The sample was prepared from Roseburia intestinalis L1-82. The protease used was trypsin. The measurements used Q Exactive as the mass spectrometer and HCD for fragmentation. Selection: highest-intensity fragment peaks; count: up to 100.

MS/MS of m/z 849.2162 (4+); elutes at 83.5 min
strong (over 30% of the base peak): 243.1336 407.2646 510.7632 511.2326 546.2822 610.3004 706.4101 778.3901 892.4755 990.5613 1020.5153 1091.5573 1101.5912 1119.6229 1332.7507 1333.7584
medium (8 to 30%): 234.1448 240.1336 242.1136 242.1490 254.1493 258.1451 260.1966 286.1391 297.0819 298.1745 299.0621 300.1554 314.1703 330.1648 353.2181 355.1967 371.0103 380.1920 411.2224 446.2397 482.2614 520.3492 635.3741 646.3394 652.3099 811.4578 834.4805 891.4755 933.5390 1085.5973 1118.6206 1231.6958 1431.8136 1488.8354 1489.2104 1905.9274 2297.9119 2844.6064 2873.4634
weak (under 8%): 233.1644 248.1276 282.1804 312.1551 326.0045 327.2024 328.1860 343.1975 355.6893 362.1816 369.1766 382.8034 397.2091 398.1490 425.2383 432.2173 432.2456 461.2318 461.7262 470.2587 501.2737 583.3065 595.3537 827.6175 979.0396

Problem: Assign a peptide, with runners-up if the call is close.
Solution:
  LEHMVPALEALSATLTDLGVTLQGNLADLFLK, probability 99%

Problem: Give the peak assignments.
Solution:
240.1336: int GVT-H2O
242.1490: int LQ
243.1336: b(2)
258.1451: int GVT
260.1966: y(2)
282.1804: int PAL
286.1391: int DLG
300.1554: int LAD
312.1551: int LTD-H2O
314.1703: int ALE
330.1648: int LTD
343.1975: int TLQ
362.1816: b(3)-H2O
380.1920: b(3)
398.1490: int EHM
407.2646: y(3)
411.2224: int PALE
446.2397: b(8)++
482.2614: int PALEA
510.7632: b(9)++
511.2326: b(4)
520.3492: y(4)
546.2822: b(10)++
610.3004: b(5)
635.3741: y(5)
646.3394: b(12)++
706.4101: y(6)
778.3901: b(7)
891.4755: b(8)
933.5390: y(8)
990.5613: y(9)
1020.5153: b(9)
1091.5573: b(10)
1101.5912: y(10)-NH3
1118.6206: y(10)
1231.6958: y(11)
1332.7507: y(12)
1333.7584: y(12) iso1
1431.8136: y(13)
1488.8354: y(14)

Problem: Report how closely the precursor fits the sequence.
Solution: The theoretical value, m/z 849.2139, yields a relative error of +2.7 ppm.

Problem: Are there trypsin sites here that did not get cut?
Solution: Count: 0.

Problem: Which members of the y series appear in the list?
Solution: y2, y3, y4, y5, y6, y8, y9, y10, y11, y12, y13 and y14.

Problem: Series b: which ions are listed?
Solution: b2, b3, b4, b5, b7, b8, b9, b10 and b12.